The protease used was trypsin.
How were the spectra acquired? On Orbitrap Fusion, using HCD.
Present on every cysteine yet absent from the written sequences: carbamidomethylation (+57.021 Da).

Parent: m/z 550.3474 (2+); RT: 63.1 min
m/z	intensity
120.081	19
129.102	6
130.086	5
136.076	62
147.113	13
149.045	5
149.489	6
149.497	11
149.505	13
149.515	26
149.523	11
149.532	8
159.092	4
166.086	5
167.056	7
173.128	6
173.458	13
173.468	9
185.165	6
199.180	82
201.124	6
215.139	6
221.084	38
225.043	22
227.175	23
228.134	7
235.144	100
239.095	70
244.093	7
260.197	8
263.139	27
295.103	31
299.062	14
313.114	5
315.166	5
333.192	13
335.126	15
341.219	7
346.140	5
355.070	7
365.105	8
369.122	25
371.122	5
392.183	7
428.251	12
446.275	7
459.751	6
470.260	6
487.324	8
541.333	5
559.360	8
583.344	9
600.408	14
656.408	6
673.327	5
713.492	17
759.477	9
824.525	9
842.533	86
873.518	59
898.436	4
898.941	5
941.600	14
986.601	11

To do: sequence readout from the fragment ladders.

Neutral mass 1098.680 Da (precursor m/z 550.3474, 2+).

From a start of water plus a proton (19.018), the y ions read from the C-terminal end:
y1 147.113: +128.095 = K
y2 333.192: +186.079 = W
y3 446.275: +113.083 = L/I
y4 559.360: +113.085 = L/I
y6 759.477: +200.117 = a gap, perhaps L/I + S, or T + V
y7 873.518: +114.041 = N
y8 986.601: +113.083 = L/I
How far from the last y ion to MH+? 113.09 = L/I

b series | from N-terminus | start H+ (1.007):
b2 227.175: +226.168 = maybe L/I + L/I
b3 341.219: +114.044 = N
b4 428.251: +87.032 = S
b5 541.333: +113.082 = L/I

The matching sequence is IINSILLWK, which has a calculated mass of 1098.680 Da. The steps do not tell L from I, so the letters chosen there are not shown by the ladders.

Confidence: almost certain
Fragment matches:
- 129.102: y1-H2O+
- 130.086: y1-NH3+
- 147.113: y1+
- 159.092: imm W
- 199.180: a2+
- 227.175: b2+
- 315.166: int. INS
- 333.192: y2+
- 341.219: b3+
- 428.251: b4+
- 446.275: y3+
- 541.333: b5+
- 559.360: y4+
- 759.477: y6+
- 873.518: y7+
- 986.601: y8+